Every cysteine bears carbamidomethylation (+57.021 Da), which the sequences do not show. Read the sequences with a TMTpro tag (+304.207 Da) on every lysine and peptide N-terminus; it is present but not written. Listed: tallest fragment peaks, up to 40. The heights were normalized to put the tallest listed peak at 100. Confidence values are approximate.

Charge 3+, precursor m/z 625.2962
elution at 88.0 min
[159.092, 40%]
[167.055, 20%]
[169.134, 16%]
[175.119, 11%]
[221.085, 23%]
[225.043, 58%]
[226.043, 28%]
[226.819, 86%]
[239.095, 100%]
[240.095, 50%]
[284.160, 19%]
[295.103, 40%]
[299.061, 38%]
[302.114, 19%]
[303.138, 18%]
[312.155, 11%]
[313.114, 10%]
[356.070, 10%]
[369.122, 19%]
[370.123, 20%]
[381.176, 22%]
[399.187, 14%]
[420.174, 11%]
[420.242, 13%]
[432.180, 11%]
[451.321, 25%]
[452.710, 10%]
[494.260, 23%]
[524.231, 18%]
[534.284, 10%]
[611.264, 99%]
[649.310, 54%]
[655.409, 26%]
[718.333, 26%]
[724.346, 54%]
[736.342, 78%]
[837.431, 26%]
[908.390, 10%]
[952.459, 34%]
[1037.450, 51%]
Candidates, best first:
- DNDSWDLLSSMMR (99%)
Elemental formula: C72[13C]7H125N19[15N]2O27S2
Calculated mass: 1872.8671 Da
Error: -0.2 ppm
Backbone bonds with an ion: 10 of 12
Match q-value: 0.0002
Source protein: Putative lipoprotein (Bd0296, Q6MR05)
Residues the ladder does not order: S10-M12
Fragment ions:
imm(W) 159.092
y1 175.119
internal WD 302.114
y3-NH3 420.174
b1 420.242
y4 524.231
b2 534.284
y5 611.264
b3 649.310
b4-H2O 718.333
y6 724.346
b4 736.342
y7 837.431
y8 952.459
b6 1037.450

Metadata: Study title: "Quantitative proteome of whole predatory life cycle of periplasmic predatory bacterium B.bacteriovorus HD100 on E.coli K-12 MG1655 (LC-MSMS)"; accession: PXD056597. Sample origin: Bdellovibrio bacteriovorus HD100. Recorded for this sample: strain: HD100 and K-12 MG1655; material: cell pellet; genotype: wild type; medium: Ca/HEPES buffer. Peptides were generated by digestion with trypsin. Acquisition instrument: Orbitrap Fusion Lumos.